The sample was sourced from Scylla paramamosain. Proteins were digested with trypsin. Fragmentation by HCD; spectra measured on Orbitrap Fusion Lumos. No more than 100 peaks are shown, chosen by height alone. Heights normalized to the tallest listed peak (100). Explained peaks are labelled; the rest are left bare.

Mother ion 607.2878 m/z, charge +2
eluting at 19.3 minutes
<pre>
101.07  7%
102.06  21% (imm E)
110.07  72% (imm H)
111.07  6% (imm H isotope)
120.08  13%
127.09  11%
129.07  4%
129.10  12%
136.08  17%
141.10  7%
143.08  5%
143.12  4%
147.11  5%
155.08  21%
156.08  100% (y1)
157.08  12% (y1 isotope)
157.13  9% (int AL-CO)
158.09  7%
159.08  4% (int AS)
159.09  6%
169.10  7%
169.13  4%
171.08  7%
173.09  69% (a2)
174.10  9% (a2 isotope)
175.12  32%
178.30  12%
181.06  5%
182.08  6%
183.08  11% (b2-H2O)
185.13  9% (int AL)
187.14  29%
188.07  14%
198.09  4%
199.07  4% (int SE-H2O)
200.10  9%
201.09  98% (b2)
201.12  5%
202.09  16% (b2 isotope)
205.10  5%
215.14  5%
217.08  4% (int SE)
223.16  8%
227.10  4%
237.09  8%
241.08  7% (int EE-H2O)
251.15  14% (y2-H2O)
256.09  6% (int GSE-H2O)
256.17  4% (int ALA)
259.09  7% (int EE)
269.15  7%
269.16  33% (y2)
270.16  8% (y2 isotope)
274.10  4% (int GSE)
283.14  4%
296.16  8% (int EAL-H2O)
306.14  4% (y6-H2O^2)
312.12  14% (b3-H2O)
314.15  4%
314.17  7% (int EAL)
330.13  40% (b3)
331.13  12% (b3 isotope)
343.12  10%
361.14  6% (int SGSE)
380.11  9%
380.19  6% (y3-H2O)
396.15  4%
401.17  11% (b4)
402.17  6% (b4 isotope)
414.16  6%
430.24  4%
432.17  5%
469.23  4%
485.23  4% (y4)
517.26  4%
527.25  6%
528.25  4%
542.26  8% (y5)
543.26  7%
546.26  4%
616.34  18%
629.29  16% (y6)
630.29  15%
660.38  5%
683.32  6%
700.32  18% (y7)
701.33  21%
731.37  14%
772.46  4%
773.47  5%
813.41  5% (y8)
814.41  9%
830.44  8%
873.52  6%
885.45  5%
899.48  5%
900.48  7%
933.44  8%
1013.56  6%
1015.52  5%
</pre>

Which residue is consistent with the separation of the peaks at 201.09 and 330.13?
The gap equals 129.04 and corresponds to glutamate (E), which has a residue mass of 129.04.

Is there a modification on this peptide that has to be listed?
None to report.

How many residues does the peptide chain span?
12 residues in total.

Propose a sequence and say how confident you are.
AEEALASGSELH (firm)

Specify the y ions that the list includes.
y1, y2, y4, y5, y6, y7 and y8.